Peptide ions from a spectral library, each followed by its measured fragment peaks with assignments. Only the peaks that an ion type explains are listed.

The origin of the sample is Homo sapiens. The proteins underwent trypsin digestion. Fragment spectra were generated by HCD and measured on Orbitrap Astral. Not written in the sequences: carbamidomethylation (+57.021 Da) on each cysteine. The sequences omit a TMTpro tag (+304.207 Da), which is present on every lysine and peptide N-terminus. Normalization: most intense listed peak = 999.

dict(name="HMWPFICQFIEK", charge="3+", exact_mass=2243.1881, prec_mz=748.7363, mz=[120.080, 159.091, 217.133, 245.128, 256.144, 274.121, 284.139, 287.159, 289.096, 305.214, 380.200, 414.280, 428.724, 442.272, 451.318, 502.259, 545.325, 558.798, 573.312, 580.363, 693.442, 731.394, 759.391, 840.518, 968.573, 1003.514], intensity=[199, 308, 709, 293, 261, 133, 328, 106, 325, 121, 571, 255, 891, 612, 566, 592, 176, 141, 917, 999, 493, 352, 824, 393, 104, 192], label=["imm(F)", "imm(W)", "PF-CO internal", "PF internal", "WP-CO internal", "IC internal", "WP internal", "b2(2+)", "CQ internal", "intact tag", "b3(2+)", "a1", "b4(2+)", "b1", "y1", "b5(2+)", "a2", "b6(2+)", "b2", "y2", "y3", "a3", "b3", "y4", "y5", "b5"])
Est. probability: 99%

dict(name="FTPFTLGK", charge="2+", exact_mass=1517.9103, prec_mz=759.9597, mz=[120.082, 305.214, 451.324, 452.280, 508.341, 525.339, 553.333, 621.426, 722.471, 869.537, 1068.602], intensity=[551, 336, 551, 878, 999, 392, 510, 367, 245, 577, 317], label=["imm(F)", "intact tag", "y1", "b1", "y2", "a2", "b2", "y3", "y4", "y5", "b7"])
Est. probability: 99%

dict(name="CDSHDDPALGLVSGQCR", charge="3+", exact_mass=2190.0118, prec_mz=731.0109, mz=[110.071, 169.097, 368.119, 393.678, 402.685, 451.191, 452.283, 460.195, 495.268, 508.705, 517.710, 566.240, 580.270, 592.749, 601.758, 607.258, 658.301, 667.300, 686.805, 706.326, 819.418, 859.406, 876.433, 989.513, 1060.553, 1140.584, 1157.610], intensity=[410, 58, 78, 67, 176, 48, 49, 362, 54, 190, 999, 215, 229, 93, 361, 142, 71, 235, 57, 362, 154, 90, 584, 412, 144, 88, 590], label=["imm(H)", "PA internal", "HDD internal", "b4-H2O(2+)", "b4(2+)", "b5-H2O(2+)", "PALGL internal", "b5(2+)", "y9(2+)", "b6-H2O(2+)", "b6(2+)", "b7(2+)", "b2", "b8-H2O(2+)", "b8(2+)", "y5", "b9(2+)", "b3", "b10(2+)", "y6", "y7", "y8-NH3", "y8", "y9", "y10", "y11-NH3", "y11"])
Est. probability: 99%